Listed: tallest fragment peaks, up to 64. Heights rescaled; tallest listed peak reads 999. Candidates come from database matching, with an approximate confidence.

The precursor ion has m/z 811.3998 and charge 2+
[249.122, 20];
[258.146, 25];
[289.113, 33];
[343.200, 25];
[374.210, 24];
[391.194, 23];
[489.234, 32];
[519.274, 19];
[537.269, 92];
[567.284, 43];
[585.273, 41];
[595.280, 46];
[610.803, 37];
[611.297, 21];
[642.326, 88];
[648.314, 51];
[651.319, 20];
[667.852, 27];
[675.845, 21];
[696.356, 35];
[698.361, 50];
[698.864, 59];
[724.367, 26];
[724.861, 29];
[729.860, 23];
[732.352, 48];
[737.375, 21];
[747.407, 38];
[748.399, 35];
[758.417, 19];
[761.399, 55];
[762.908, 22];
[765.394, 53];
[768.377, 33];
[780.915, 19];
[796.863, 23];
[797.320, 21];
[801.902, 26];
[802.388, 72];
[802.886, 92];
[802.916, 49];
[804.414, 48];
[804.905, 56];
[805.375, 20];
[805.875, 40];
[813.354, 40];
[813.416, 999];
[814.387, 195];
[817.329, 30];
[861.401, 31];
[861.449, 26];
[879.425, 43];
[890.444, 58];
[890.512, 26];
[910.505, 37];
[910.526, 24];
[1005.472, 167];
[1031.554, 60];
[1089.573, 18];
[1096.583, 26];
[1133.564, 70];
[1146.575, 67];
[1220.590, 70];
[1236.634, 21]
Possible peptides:
- SSGGLSKDEIENMVR (confidence 0.99)
Formula: C65H112N20O26S
Monoisotopic mass: 1620.7777 Da
Error: +4.5 ppm
Bond coverage: 9 of 14
Precursor neutral mass: 1620.785 Da
Peak labels:
y8	1005.472
prec-NH3^2	802.886
prec-H2O^2	802.388
y10	1220.590
y9	1133.564
y7	890.444
y6	761.399
y5	648.314
b8	732.352
y9^2	567.284
y10^2	610.803
b4	289.113
b6	489.234
b9	861.401
y13^2	724.367
internal GLS	258.146
y4	519.274

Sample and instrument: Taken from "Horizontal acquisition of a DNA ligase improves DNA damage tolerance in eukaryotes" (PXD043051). Organism(s): Adineta vaga. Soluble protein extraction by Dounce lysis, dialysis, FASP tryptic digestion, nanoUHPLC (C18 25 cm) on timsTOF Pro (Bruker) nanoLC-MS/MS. Sample conditions: material: whole animal soluble protein extract. Proteins were cut into peptides with trypsin. Recorded on timsTOF Pro.